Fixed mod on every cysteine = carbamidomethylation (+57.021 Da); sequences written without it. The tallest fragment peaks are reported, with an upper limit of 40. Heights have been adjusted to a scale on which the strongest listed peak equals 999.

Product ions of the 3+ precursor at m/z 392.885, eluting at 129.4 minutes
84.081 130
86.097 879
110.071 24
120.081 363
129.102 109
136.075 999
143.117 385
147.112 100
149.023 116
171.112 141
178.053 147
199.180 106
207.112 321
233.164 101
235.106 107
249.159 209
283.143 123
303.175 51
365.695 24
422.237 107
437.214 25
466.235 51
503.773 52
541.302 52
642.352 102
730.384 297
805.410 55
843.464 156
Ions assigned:
| m/z | ion |
|---|---|
| 147.11 | y1 |
| 730.38 | y6 |
| 365.70 | y6++ |
| 843.46 | y7 |
| 422.24 | y7++ |
| 503.77 | y8++ |
| 171.11 | b2 |
| 129.10 | y1-H2O |
| 143.12 | a2 |
| 207.11 | internal-AY-CO |
| 235.11 | internal-AY |
| 437.21 | internal-LGHE |
| 84.08 | immonium K-NH3 |
| 86.10 | immonium L/I |
| 110.07 | immonium H |
| 120.08 | immonium F |
| 136.08 | immonium Y |
Peptide matches:
* VAYLGHELFK (strong)
Bonds covered: 4 of 9
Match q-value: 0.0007
From protein: S-adenosylmethionine-dependent methyltransferase domain-containing protein (PP_4306, Q88EZ4)
Position in protein: 206-215
Observed mass: 1175.633 Da
Stretches of unproven order: V1-A2, G5-F9

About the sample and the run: The sample was taken from Pseudomonas putida KT2440. Cells grown in M9 glucose + casamino acids to mid-log (OD580 ~1.0); whole-cell proteome trypsin digested; label-free LC-MS/MS on Agilent 1200 nanoLC with LTQ Orbitrap XL; MaxQuant/Perseus quantification. Sample details: strain: PaW85 (KT2440 isogenic); material: whole cells; genotype: truA deletion; medium: M9 glucose + casamino acids; time: mid-log phase. The protein sample was treated with trypsin for digestion. Acquisition instrument: LTQ Orbitrap XL.